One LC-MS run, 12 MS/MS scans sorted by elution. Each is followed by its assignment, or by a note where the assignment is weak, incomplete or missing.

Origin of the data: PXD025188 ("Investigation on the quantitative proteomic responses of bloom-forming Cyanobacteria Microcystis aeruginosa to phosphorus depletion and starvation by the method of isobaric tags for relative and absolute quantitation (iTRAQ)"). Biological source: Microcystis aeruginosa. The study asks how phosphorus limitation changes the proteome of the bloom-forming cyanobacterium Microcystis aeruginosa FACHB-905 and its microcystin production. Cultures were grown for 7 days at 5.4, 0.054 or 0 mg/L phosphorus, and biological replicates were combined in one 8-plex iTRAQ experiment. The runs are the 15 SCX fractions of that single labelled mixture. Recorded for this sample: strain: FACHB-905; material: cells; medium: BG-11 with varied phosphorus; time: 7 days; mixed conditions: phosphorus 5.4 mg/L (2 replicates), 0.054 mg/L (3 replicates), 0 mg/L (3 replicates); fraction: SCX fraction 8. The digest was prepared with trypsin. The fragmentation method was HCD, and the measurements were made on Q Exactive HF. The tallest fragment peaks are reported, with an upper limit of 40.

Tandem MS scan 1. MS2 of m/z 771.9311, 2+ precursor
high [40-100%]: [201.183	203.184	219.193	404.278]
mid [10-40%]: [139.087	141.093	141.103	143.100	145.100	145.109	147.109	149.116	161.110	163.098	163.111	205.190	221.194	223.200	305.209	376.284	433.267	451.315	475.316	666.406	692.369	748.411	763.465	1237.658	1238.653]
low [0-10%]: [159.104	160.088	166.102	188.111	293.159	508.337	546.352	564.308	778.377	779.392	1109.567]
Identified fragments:
b(1): 404.278
cleaved tag: 305.209
y(1): 451.315
b(2): 475.316
y(4): 666.406
a(1): 376.284
b(5): 748.411
b(3): 546.352
y(2): 508.337
Call: (+304.21)-VAASDQ(+0.98)GTGK(+304.21) [75%]; or (+304.21)-VAASDQGTGK(+304.21) with an M+1 precursor [15%]
Either deamidation, or the instrument picked a heavier isotope.
Protein's organism: Microcystis aeruginosa

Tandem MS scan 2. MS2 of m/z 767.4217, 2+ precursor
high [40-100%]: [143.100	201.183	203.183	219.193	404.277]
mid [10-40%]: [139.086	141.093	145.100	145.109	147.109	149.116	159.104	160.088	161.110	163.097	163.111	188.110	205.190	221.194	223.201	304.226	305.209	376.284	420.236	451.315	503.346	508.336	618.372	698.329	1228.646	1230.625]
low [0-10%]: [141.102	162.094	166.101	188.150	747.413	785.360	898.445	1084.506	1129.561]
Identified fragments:
b(1): 404.277
cleaved tag: 305.209
y(2): 508.336
y(1): 451.315
b(3): 618.372
a(1): 376.284
b(2): 503.346
y(5)-NH3: 898.445
b(4): 747.413
y(7): 1129.561
Call: (+304.21)-VVDEYDGK(+304.21) with an M+1 precursor [99%]
Formula: C54[13C]14H109N15[15N]2O22; Intensity explained: 25%; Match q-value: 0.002; Protein's organism: Microcystis aeruginosa; Stretches of unproven order: Y5-D6

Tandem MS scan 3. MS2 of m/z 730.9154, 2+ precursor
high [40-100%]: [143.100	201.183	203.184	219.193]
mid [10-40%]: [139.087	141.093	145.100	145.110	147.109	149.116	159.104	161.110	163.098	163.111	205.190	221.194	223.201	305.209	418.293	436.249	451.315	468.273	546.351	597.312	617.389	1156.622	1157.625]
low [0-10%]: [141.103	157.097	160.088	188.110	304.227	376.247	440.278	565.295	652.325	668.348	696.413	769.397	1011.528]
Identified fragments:
y(1): 451.315
cleaved tag: 305.209
b(1): 436.249
y(4): 696.413
b(2): 565.295
b(3): 652.325
Call: (+304.21)-MQ(+0.98)SLSSAK(+304.21) [75%]

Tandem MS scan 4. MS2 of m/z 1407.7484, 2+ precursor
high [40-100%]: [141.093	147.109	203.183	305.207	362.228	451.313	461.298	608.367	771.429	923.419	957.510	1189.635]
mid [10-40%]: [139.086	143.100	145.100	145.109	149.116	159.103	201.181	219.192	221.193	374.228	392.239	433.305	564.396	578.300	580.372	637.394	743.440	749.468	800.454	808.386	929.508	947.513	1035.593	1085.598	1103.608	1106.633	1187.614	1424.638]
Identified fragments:
y(1): 451.313
cleaved tag: 305.207
b(6): 923.419
y(1)-H2O: 433.305
y(2): 564.396
b(11): 1424.638
y(8): 1106.633
b(1): 392.239
b(3): 578.300
y(4): 749.468
b(5): 808.386
y(7): 1035.593
Call: (+304.21)-SGETEDTTIADLAVATNAGQIK(+304.21) with an M+1 precursor [90%]
Formula: C105[13C]14H201N31[15N]2O44; Intensity explained: 30%; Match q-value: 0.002; Protein's organism: Microcystis aeruginosa; Stretches of unproven order: G2-E3, T4-E5, T7-D11, L12-V14, T16-A18, G19-Q20

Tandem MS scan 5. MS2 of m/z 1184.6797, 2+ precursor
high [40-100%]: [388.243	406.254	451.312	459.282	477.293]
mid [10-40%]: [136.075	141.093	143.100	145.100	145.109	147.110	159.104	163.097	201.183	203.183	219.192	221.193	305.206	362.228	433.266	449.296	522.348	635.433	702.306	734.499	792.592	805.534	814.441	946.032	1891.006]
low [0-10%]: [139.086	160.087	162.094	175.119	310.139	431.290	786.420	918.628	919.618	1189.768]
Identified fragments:
b(2): 477.293
b(1): 406.254
y(1): 451.312
b(2)-H2O: 459.282
cleaved tag: 305.206
a(2): 449.296
y(3): 635.433
y(2): 522.348
y(5): 805.534
y(4): 734.499
imm Y: 136.075
PPDTYQ internal: 702.306
PPD internal: 310.139
b(5): 786.420
Call: (+304.21)-TAPPDTYQAQALAVLAK(+304.21) with an M+2 precursor [90%]
Formula: C93[13C]14H176N26[15N]2O31; Intensity explained: 48%; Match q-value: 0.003; Protein's organism: Microcystis aeruginosa; Stretches of unproven order: P3-D5, T6-L12

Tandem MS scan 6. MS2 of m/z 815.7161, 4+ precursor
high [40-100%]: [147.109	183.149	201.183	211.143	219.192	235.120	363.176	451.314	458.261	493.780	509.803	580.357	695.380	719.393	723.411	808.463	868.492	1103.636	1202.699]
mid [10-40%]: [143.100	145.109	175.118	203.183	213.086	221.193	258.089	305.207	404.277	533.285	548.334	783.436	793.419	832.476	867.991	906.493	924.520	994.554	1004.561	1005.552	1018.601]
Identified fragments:
y(3): 695.380
y(1): 451.314
PL-CO internal: 183.149
b(11): 1202.699
PL internal: 211.143
y(4): 808.463
y(2): 580.357
b(6): 719.393
b(10): 1103.636
b(16) 2+ iso1: 868.492
y(6) 2+: 509.803
PHQ internal: 363.176
b(3): 548.334
b(7): 832.476
b(9): 1004.561
y(6): 1018.601
b(16) 2+: 867.991
b(19)-H2O 2+: 994.554
b(17) 2+: 924.520
Call: (+304.21)-SGVGGGITAVVPHQLGIGTFSPLLDEK(+304.21) with an M+2 precursor [98%]
Formula: C133[13C]14H241N37[15N]2O43; Intensity explained: 57%; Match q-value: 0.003; Protein's organism: Microcystis aeruginosa; Stretches of unproven order: S1-V3, T8-A9, P12-G16, G18-S21, P22-L23

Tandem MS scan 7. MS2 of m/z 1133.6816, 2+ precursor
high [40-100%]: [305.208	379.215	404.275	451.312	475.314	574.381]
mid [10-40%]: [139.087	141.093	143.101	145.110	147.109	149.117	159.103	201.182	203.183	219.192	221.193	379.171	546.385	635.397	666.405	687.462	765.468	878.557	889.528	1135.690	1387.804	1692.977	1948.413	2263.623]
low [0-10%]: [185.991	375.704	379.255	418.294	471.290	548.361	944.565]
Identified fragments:
b(1): 404.275
b(2): 475.314
b(3): 574.381
cleaved tag: 305.208
y(1): 451.312
y(4): 765.468
y(3): 666.405
y(8): 1135.690
y(5): 878.557
a(3): 546.385
b(6): 889.528
b(4): 687.462
b(11): 1387.804
Call: (+304.21)-VAVLSDQISAVIVSQK(+304.21) with an M+1 precursor [99%]
Formula: C87[13C]14H177N25[15N]2O30; Intensity explained: 57%; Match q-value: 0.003; Protein's organism: Microcystis aeruginosa; Stretches of unproven order: S5-D6, Q7-I8, S9-V11, S14-Q15

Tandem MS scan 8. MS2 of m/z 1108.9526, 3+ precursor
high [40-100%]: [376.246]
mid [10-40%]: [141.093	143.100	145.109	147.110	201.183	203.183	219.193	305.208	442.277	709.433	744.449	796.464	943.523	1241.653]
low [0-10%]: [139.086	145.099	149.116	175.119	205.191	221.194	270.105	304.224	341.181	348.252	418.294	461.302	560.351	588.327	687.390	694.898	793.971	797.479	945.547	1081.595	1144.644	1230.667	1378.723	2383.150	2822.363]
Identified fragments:
b(1): 376.246
y(7): 709.433
y(4): 442.277
b(9) 2+: 744.449
y(9): 943.523
y(8): 796.464
b(3): 588.327
a(1): 348.252
y(12): 1230.667
b(8) 2+: 694.898
b(5) 2+: 560.351
PGD internal: 270.105
y(1): 175.119
b(10) 2+: 793.971
b(4): 687.390
Call: (+304.21)-APDVK(+304.21)PGDVVTTSAFSSLFSPGLPIGR with an M+1 precursor [99%]
Formula: C137[13C]14H243N37[15N]2O44; Intensity explained: 46%; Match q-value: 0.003; Protein's organism: Microcystis aeruginosa; Stretches of unproven order: P2-D3, P6-D8, T11-F15, S16-L18, P21-L23, P24-G26

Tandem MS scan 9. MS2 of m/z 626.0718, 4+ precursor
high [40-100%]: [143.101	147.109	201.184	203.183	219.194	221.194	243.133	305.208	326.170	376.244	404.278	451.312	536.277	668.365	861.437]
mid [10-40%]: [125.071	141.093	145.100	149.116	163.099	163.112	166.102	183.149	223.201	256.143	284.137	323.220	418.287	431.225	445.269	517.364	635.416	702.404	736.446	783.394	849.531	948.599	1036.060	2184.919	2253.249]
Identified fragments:
y(1): 451.312
b(2): 536.277
b(5): 861.437
b(1): 376.244
cleaved tag: 305.208
y(3): 668.365
y(3)-NH3 2+: 326.170
y(4): 783.394
Call: (+304.21)-AC(+57.02)PLDVLEMVPWDGC(+57.02)K(+304.21) with an M+3 precursor [90%]
Formula: C96[13C]14H176N26[15N]2O31S3; Intensity explained: 34%; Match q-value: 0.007; Protein's organism: Microcystis aeruginosa; Stretches of unproven order: P3-D5, V6-W12, G14-C15

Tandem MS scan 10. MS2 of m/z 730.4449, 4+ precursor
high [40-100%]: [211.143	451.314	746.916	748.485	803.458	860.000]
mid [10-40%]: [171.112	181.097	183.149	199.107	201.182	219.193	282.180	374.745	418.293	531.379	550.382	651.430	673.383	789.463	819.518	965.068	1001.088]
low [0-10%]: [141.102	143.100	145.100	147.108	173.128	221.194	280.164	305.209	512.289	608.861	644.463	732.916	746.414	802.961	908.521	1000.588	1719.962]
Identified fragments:
b(11) 2+: 803.458
b(12) 2+: 860.000
b(10) 2+: 746.916
y(4): 748.485
y(1): 451.314
LP internal: 211.143
PLA internal: 282.180
y(4) 2+: 374.745
LP-CO internal: 183.149
y(2): 550.382
b(1): 418.293
AV internal: 171.112
b(9) 2+: 673.383
y(3): 651.430
b(14) 2+: 965.068
PT internal: 199.107
b(2): 531.379
b(15) 2+ iso1: 1001.088
y(5): 819.518
PT-H2O internal: 181.097
cleaved tag: 305.209
b(13) 2+: 908.521
b(15) 2+: 1000.588
b(3): 644.463
b(8) 2+: 608.861
Call: (+304.21)-LLIVSDRDEFILPLAVAPTVK(+304.21) with an M+1 precursor [99%]
Formula: C122[13C]14H229N31[15N]2O36; Intensity explained: 85%; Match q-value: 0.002; Protein's organism: Microcystis aeruginosa; Stretches of unproven order: V4-D8

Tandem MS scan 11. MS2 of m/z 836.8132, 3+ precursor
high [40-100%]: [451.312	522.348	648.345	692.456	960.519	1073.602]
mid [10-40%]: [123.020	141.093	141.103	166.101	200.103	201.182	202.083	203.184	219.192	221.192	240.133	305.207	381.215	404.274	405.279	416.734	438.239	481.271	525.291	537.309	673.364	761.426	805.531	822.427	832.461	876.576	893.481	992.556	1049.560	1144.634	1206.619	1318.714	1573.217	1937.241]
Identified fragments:
y(4): 692.456
y(2): 522.348
b(6): 960.519
y(1): 451.312
b(7): 1073.602
b(3): 648.345
y(5): 805.531
b(4): 761.426
b(8): 1144.634
b(5): 832.461
cleaved tag: 305.207
y(6): 876.576
b(1): 404.274
AQ internal: 200.103
Call: (+304.21)-VEDIAQIANSSAQALGIAK(+304.21) with an M+1 precursor [98%]
Formula: C95[13C]14H187N29[15N]2O35; Intensity explained: 58%; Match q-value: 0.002; Protein's organism: Microcystis aeruginosa; Stretches of unproven order: E2-D3, N9-Q13, G16-I17

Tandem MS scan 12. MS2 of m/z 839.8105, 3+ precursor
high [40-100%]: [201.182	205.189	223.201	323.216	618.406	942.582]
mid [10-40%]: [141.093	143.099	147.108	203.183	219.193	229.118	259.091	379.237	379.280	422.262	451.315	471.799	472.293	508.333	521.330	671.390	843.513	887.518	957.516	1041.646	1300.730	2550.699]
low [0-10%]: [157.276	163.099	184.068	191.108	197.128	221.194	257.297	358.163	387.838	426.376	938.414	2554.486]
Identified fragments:
b(3): 618.406
b(7): 942.582
y(2): 508.333
b(6): 843.513
y(3): 671.390
b(8): 1041.646
y(6): 957.516
y(1): 451.315
Call: (+304.21)-SILPAGVVEEIFASQYGK(+304.21) with an M+1 precursor [90%]
Formula: C102[13C]14H186N26[15N]2O33; Intensity explained: 23%; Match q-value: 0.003; Protein's organism: Microcystis aeruginosa; Stretches of unproven order: S1-L3, P4-G6, E9-F12, A13-Q15